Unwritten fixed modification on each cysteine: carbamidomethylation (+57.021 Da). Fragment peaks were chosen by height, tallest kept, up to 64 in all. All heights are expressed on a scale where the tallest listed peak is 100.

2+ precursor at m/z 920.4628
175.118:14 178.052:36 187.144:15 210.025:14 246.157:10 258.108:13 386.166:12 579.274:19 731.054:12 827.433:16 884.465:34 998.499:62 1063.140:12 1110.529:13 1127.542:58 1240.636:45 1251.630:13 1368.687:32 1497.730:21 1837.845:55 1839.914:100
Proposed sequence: TLQEQLENGPNT(fo)QLAR 80%
Neutral mass: 1838.911 Da
Assignments: y1 = 175.118 | a2 = 187.144 | y2 = 246.157 | int(QE) = 258.108 | int(QEQ) = 386.166 | y7 = 827.433 | y8 = 884.465 | y9 = 998.499 | b10 = 1110.529 | y10 = 1127.542 | y11 = 1240.636 | y12 = 1368.687 | y13 = 1497.730 | precursor = 1839.914

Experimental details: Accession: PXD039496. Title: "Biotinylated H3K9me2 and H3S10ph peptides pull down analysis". Sample organism: Mus musculus. Sample details: strain: EGFP-SSC cell line; material: spermatogonial stem cell lysate; treatment: H3K9me2 peptide bait; time: 48 h differentiation co-culture; extract: biotin-streptavidin peptide pull-down, on-bead digest. Proteolysis was carried out with trypsin. The data come from Orbitrap Fusion Lumos. Peaks come from MaxQuant's processed lists, in which most multiply charged fragments are given as 1+.